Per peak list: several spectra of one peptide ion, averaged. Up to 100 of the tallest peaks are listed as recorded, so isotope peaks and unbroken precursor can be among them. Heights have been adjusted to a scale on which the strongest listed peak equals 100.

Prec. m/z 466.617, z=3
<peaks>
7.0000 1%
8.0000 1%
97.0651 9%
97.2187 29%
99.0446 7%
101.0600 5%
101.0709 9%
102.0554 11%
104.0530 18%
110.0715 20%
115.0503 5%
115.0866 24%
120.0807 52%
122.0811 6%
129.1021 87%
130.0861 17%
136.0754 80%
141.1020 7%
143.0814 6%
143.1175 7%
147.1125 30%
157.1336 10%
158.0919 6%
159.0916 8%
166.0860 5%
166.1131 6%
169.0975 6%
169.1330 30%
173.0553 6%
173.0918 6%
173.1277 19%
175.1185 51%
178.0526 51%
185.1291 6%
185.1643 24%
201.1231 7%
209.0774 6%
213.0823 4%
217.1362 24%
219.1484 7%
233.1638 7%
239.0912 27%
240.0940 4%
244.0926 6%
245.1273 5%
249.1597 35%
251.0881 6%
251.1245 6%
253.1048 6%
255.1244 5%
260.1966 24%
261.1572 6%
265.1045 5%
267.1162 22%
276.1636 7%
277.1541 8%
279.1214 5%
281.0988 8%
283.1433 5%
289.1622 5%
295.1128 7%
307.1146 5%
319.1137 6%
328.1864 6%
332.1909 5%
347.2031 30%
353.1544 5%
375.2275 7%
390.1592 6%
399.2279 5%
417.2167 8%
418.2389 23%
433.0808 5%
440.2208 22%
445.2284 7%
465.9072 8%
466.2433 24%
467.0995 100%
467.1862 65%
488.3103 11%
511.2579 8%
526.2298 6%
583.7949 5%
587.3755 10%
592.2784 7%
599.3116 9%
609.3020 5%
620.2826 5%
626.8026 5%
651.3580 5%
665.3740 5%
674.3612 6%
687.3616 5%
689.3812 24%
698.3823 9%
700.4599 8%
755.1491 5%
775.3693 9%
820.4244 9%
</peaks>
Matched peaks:
- 129.1021: y1-H2O
- 130.0861: y1-NH3
- 147.1125: y1
- 260.1966: y2
- 283.1433: b3-NH3
- 375.2275: y3
- 488.3103: y4
- 587.3755: y5
- 599.3116: b6
- 698.3823: b7
- 700.4599: y6
Sequences that fit:
  NGKPTTVIVIDIK: 90%
PTMs: none; Intensity explained: 15%; Bond coverage: 7 of 12; Protein match: Protein HtrL (htrL, P25666); Species: Escherichia coli

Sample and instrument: The biological material was derived from Escherichia coli. Acquired with HCD fragmentation.